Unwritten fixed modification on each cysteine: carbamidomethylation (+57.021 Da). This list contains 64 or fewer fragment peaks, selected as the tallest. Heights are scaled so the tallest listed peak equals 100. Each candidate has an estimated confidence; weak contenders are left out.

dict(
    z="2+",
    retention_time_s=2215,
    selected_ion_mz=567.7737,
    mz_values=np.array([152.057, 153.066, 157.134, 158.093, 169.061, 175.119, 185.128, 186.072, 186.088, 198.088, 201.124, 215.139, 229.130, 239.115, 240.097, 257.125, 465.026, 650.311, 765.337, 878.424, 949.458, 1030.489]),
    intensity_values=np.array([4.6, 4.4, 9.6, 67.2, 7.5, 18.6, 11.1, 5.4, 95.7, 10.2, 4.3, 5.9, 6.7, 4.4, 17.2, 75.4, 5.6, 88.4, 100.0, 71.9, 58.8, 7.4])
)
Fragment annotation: 175.12 y1, 650.31 y6, 765.34 y7, 878.42 y8, 949.46 y9, 186.09 b2, 257.13 b3, 169.06 b2-NH3, 239.12 b3-H2O, 240.10 b3-NH3, 158.09 a2, 229.13 a3, 157.13 internal AL-CO, 185.13 internal AL
Hits:
1. NAALDGSETTR - 99%
Formula: C44H75N15O20
Calculated mass: 1133.5313 Da
Intensity explained: 93%
Bond coverage: 5 of 10
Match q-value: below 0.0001
From protein: Mechanosensitive ion channel family protein (SPO1922, Q5LS48)
Organism: Ruegeria pomeroyi
Residues the ladder does not order: N1-A2, G6-T10

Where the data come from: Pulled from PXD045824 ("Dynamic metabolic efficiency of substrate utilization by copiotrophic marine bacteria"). Species in the dataset: Alteromonas macleodii and Ruegeria pomeroyi DSS-3. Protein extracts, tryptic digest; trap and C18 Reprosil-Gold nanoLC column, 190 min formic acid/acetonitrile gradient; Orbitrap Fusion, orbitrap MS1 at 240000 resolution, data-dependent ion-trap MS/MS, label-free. Sample details: strain: DSS-3; material: cells; medium: acetate. The digestion used trypsin. MS instrument: Orbitrap Fusion.